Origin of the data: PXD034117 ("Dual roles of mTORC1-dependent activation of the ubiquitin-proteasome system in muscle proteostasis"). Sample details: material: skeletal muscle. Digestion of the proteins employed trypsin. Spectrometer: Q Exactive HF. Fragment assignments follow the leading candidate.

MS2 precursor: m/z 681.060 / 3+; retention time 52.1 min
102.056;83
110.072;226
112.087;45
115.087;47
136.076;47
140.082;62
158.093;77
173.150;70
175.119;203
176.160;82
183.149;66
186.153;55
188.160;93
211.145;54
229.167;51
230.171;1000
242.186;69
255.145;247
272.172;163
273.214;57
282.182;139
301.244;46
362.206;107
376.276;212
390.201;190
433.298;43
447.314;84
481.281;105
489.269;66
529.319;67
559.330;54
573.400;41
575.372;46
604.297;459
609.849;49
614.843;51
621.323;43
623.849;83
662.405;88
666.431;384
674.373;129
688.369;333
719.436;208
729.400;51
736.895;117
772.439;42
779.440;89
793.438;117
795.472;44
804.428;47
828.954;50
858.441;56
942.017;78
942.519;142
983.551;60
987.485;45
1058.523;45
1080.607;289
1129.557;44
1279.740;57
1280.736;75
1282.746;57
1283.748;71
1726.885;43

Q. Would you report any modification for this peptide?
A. Yes. The peptide carries the following: a TMT 6/10/11-plex tag on the N-terminus, carbamidomethylation on C1 and a TMT 6/10/11-plex tag on K4.

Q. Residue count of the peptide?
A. 14 amino acid residues.

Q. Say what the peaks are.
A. 175.119 y1 +R, 272.172 y2 +P, 666.431 y6, 795.472 y7 +E, 983.551 y9 +ST, 1080.607 y10 +P, 719.436 y11^2 +K[TMT6plex], 390.201 b1 +[TMT6plex]-C[Carbamidomethyl], 489.269 b2 +V, 604.297 b3 +D, 481.281 b4^2 +K[TMT6plex], 623.849 b7^2 +PST, 688.369 b8^2 +E, 736.895 b9^2 +P, 793.438 b10^2 +L, 828.954 b11^2 +A, 158.093 y1-NH3, 255.145 y2-NH3, 614.843 b7-H2O^2, 362.206 a1, 183.149 int(PL-CO), 211.145 int(PL), 282.182 int(PLA), 102.056 imm(E), 112.087 imm(R-NH3), 230.171 tag ion

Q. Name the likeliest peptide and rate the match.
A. [TMT6plex]-C[Carbamidomethyl]VDK[TMT6plex]PSTEPLALPR
Confidence in the match: almost certain, 99%
Other candidates: none